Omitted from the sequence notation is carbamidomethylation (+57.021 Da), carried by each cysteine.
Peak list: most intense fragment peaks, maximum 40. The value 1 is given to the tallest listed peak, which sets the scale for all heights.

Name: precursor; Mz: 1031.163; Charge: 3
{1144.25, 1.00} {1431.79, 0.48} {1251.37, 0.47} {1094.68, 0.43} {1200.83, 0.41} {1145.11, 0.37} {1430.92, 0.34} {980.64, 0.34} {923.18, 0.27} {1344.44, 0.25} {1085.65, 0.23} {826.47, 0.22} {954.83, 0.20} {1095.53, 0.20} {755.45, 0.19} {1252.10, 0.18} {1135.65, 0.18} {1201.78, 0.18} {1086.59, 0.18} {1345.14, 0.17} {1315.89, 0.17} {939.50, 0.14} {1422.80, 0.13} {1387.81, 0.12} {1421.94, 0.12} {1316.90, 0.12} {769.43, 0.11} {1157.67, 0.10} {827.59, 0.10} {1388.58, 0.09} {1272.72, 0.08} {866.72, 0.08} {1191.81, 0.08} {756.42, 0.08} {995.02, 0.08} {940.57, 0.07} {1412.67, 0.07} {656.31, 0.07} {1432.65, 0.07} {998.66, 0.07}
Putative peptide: ETSSGETIVEVDLSKEDDAFLAGHTIDGR
Reliability: 99%
Molecular formula: C130H207N35O52; Calculated monoisotopic mass: 3090.4629 Da; Intensity explained: 67%; Cleavages seen: 16 of 28; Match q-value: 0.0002; Neutral mass: 3090.467 Da
Peak assignments: {"y(7)": 755.45, "y(7) iso1": 756.42, "y(8)": 826.47, "y(8) iso1": 827.59, "y(16)^2+": 866.72, "y(17)^2+": 923.18, "y(9)": 939.50, "y(9) iso1": 940.57, "y(18)^2+": 980.64, "y(20)-H2O^2+": 1085.65, "y(10)": 1086.59, "y(20)^2+": 1094.68, "y(21)^2+": 1144.25, "y(11)": 1157.67, "y(22)-H2O^2+": 1191.81, "y(22)^2+": 1200.83, "y(23)^2+": 1251.37, "y(12)": 1272.72, "y(24)^2+": 1315.89, "y(25)^2+": 1344.44, "y(26)^2+ or y(13)": 1387.81, "b(27)-H2O^2+": 1421.94, "b(27)^2+": 1430.92}

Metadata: The material is from Drosophila melanogaster. Digest: trypsin. The fragmentation method was CID, and the measurements were made on LTQ Orbitrap Velos. MS2 resolution: low (0.5 m/z tolerance).